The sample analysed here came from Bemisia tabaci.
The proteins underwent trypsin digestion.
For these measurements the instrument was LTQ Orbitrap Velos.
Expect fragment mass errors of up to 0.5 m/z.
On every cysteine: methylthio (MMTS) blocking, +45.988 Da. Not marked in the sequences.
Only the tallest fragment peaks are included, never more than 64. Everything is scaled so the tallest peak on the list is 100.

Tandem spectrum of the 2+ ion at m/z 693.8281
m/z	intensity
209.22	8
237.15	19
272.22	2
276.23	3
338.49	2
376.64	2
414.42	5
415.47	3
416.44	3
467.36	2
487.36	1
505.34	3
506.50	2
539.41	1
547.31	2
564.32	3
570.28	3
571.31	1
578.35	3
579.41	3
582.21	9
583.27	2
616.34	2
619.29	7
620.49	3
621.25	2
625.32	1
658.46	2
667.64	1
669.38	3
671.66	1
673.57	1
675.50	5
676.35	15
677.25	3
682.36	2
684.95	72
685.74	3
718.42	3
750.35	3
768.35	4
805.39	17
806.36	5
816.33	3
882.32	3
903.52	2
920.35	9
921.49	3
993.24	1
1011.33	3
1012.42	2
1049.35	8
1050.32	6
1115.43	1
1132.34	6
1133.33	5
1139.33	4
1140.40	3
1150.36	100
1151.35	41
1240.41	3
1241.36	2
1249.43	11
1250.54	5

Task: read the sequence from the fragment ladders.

The precursor's neutral mass is 1385.642 Da, given m/z 693.8281 and charge 2+.

Here is the y series, read from the C-terminus and starting from water plus a proton (19.018):
y(n) 505.34: +486.32 = an unread stretch
y(n) 619.29: +113.95 = N
y(n) 718.42: +99.13 = V
y(n) 805.39: +86.97 = S
y(n) 920.35: +114.96 = D
y(n) 1049.35: +129.00 = E
y(n) 1150.36: +101.01 = T
y(n) 1249.43: +99.07 = V
Step from the last y ion to MH+: 137.22 = H

b ions: N-terminus first, starting mass one proton (1.007):
b2 237.15: +236.14 = tentatively C(+45.99) + S, or H + V, order unknown
b4 467.36: +230.21 = tentatively D + D, or E + T, or M + V, order unknown
b5 582.21: +114.85 = D
b6 669.38: +87.17 = S
b7 768.35: +98.97 = V
b8 882.32: +113.97 = N
b9 1011.33: +129.01 = E
b10 1139.33: +128.00 = K/Q
b11 1240.41: +101.08 = T
From the final b ion to the full peptide (MH+, water subtracted): 128.23 = K/Q

For the matched peptide, HVTEDSVNEQTK, the calculated mass is 1385.642 Da. The ladders do not distinguish K from Q.

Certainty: near certain
Peak annotations: [(505.34, "y4"), (619.29, "y5"), (718.42, "y6"), (805.39, "y7"), (920.35, "y8"), (1049.35, "y9"), (1150.36, "y10"), (1249.43, "y11"), (237.15, "b2"), (467.36, "b4"), (582.21, "b5"), (669.38, "b6"), (768.35, "b7"), (882.32, "b8"), (1011.33, "b9"), (1139.33, "b10"), (1240.41, "b11"), (1132.34, "y10-H2O"), (564.32, "b5-H2O"), (750.35, "b7-H2O"), (209.22, "a2"), (684.95, "precursor-H2O++"), (583.27, "b5 iso1"), (620.49, "y5 iso1"), (806.36, "y7 iso1"), (921.49, "y8 iso1"), (1012.42, "b9 iso1"), (1050.32, "y9 iso1"), (1133.33, "y10-H2O iso1"), (1140.40, "b10 iso1"), (1151.35, "y10 iso1"), (1241.36, "b11 iso1"), (1250.54, "y11 iso1")]